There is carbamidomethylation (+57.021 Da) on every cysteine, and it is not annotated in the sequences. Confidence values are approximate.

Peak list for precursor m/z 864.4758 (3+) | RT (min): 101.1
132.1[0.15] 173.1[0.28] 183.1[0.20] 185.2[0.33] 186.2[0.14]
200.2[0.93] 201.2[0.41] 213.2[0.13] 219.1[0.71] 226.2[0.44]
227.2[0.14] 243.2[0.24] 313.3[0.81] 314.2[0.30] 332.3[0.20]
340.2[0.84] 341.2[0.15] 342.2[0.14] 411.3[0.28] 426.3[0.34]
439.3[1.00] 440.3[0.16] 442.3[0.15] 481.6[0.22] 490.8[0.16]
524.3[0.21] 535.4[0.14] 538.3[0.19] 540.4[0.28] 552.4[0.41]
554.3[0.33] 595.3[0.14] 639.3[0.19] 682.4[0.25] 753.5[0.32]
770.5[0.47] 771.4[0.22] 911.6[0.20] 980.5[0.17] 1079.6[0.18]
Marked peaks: 132.1 [y1 +L], 219.1 [y2 +S], 332.3 [y3 +L], 770.5 [y7], 200.2 [b2 +AQ], 313.3 [b3 +I], 426.3 [b4 +L], 554.3 [b5 +Q], 682.4 [b6 +Q], 753.5 [b7 +A], 183.1 [b2-NH3], 1079.6 [b11-H2O], 911.6 [b9 or b18(2+)], 980.5 [b10-H2O or y9-NH3], 771.4 [y7 iso1]
Peptide: AQILQQAGTSVLAQANQVPQNVLSL [very likely]
Modifications: none
Elemental formula: C112H191N33O37
Calculated mass: 2590.4079 Da
Precursor error: -0.9 ppm
Explained intensity: 44%
Observed mass: 2590.406 Da
Peptide ends: one end was not made by the enzyme
Residues whose order the peaks leave open: A1-Q2, G8-V18, P19-V22

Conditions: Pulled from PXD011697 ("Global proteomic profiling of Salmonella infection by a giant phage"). The peptides result from digestion with trypsin. The instrument was Orbitrap Fusion Lumos. Fragment masses are of low resolution, good to about 0.5 m/z.